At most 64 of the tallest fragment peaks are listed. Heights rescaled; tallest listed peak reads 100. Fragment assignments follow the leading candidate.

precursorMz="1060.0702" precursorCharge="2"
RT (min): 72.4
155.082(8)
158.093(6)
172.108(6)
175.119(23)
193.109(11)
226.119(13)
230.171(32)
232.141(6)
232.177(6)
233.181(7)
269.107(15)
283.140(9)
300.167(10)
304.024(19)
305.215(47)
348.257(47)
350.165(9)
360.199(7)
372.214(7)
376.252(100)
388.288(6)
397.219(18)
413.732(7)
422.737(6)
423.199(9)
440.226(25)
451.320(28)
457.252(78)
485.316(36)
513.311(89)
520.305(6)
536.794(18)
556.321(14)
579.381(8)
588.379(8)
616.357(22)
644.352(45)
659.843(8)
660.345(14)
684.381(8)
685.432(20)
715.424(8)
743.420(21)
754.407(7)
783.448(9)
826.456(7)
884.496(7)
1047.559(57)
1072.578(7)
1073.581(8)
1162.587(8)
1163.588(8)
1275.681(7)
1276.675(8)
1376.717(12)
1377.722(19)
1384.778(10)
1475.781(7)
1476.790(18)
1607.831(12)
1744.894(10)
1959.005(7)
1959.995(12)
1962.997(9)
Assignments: 376.25 is b1; 513.31 is b2; 457.25 is y5; 1047.56 is y10; 348.26 is a1; 305.22 is whole tag; 644.35 is b3; 485.32 is a2; 440.23 is y5-NH3; 175.12 is y1; 616.36 is a3; 743.42 is b4; 1377.72 is y13+i; 269.11 is internal HM; 556.32 is y6; 226.12 is internal PGA; 1376.72 is y13; 283.14 is internal PGAG; 783.45 is y8; 1163.59 is y11+i; 155.08 is internal PG; 684.38 is y7; 659.84 is b9-H2O²⁺; 1073.58 is b7+i; 1276.68 is y12+i; 1162.59 is y11; 715.42 is a4; 1275.68 is y12; 1072.58 is b7; 884.50 is y9; 1475.78 is y14; 826.46 is b5-H2O; 360.20 is y4; 158.09 is y1-NH3; 232.14 is y2
Proposed sequence: [TMTpro]-AHMVTLDYTVQVPGAGR
Estimated confidence: 0.99
Monoisotopic mass: 2118.1216 Da; Intensity explained: 70%; Protein match: Glycine N-methyltransferase (Gnmt, P13255); Location: 214-230; Species: Rattus norvegicus; Stretches of unproven order: G14-A15

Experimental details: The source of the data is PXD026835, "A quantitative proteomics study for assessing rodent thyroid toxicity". The material is from Rattus norvegicus. Sample details: strain: Wistar (RjHan:WI), male; material: liver; fraction: 1. The proteins were cleaved with trypsin. Fragmentation was carried out by HCD, with Q Exactive HF as the instrument.